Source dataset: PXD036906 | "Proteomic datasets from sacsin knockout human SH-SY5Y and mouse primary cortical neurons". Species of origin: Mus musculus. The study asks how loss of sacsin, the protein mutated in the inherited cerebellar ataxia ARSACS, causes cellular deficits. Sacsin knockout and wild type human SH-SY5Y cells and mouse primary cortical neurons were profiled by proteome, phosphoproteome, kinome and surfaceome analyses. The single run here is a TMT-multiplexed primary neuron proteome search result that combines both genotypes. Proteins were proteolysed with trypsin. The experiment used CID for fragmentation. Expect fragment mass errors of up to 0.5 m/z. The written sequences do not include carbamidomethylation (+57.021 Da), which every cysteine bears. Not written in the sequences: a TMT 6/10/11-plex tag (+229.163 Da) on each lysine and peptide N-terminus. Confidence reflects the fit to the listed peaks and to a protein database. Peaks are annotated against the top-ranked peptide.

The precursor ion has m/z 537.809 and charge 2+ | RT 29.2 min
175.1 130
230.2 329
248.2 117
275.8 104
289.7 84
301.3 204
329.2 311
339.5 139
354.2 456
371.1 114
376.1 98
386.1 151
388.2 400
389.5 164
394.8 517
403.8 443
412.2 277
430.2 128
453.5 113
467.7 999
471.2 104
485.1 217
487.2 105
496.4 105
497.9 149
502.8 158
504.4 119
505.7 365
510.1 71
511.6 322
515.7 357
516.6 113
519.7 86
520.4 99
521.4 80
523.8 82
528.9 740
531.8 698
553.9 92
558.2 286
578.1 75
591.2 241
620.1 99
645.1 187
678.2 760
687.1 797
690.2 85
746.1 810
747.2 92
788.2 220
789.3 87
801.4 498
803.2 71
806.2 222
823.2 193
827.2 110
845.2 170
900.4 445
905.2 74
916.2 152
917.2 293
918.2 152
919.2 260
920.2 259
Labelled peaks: y7 at 746.1, b5 at 687.1, precursor-H2O^2 at 528.9, b6 at 801.4, b7 at 900.4, y3 at 388.2, b1 at 329.2, b4 at 558.2, b2-H2O at 412.2, y6 at 645.1, y1 at 175.1, b2 at 430.2, y3-NH3 at 371.1, b3 at 487.2, y7 iso1 at 747.2
Candidate: VTGAENVR
Probability correct: 99%
Mods: only the fixed ones
Molecular formula: C42[13C]4H80N13[15N]O15
Monoisotopic mass: 1073.6032 Da
Matched intensity: 33%
Bonds covered: 7 of 7
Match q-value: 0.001
Protein match: Cytochrome P450 26B1 (Cyp26b1, Q811W2)
Order not shown by the fragments: none